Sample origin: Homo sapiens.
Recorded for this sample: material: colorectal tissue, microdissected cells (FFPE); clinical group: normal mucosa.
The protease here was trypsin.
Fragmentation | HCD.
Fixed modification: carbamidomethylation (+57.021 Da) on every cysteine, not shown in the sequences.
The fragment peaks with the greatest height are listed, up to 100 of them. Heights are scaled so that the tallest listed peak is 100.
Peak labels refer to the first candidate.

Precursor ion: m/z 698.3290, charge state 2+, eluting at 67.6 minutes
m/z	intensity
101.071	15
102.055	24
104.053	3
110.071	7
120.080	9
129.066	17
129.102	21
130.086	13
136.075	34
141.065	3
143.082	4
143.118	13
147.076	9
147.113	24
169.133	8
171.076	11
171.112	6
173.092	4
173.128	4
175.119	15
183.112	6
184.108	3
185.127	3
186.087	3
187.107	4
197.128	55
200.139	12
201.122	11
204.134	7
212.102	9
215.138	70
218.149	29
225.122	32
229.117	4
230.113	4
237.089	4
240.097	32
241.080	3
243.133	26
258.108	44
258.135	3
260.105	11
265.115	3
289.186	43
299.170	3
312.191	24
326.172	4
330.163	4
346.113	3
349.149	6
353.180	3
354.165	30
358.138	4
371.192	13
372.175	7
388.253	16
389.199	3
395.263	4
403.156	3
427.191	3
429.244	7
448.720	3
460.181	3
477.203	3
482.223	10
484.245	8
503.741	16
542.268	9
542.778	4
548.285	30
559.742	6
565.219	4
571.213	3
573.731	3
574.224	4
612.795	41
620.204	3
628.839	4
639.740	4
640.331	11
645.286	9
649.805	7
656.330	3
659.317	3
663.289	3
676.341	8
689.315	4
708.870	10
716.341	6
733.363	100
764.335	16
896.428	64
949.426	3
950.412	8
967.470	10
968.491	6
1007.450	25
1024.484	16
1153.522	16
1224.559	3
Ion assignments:
- 101.071: imm(Q)
- 102.055: a1
- 129.102: y1-H2O
- 130.086: y1-NH3
- 136.075: imm(Y)
- 143.082: internal-AA
- 143.118: internal-VA-CO
- 147.113: y1
- 171.112: internal-VA
- 186.087: internal-GQ
- 200.139: y2-H2O
- 201.122: y2-NH3
- 215.138: a2
- 218.149: y2
- 225.122: b2-H2O
- 230.113: internal-EQ-CO
- 240.097: internal-EQ-H2O
- 243.133: b2
- 258.108: internal-EQ
- 260.105: internal-CV
- 289.186: y3
- 330.163: y6-NH3++
- 349.149: internal-QYG
- 353.180: internal-LEQ-H2O
- 354.165: b3-H2O
- 371.192: internal-LEQ
- 372.175: b3
- 388.253: y4
- 448.720: y8++
- 482.223: b4-H2O
- 548.285: y5
- 645.286: b5-H2O
- 659.317: y6-NH3
- 663.289: b5
- 676.341: y6
- 716.341: y7-NH3
- 733.363: y7
- 896.428: y8
- 1007.450: y9-NH3
- 1024.484: y9
- 1153.522: y10
Sequences that fit:
1) ELEQYGQCVAAK [0.99]
PTMs: only the fixed ones
Molecular formula: C59H94N16O21S
Calculated mass: 1394.6500 Da
Precursor error: -4.7 ppm
Intensity explained: 65%
Cleavages seen: 10 of 11
Organism: Homo sapiens
Observed mass: 1394.643 Da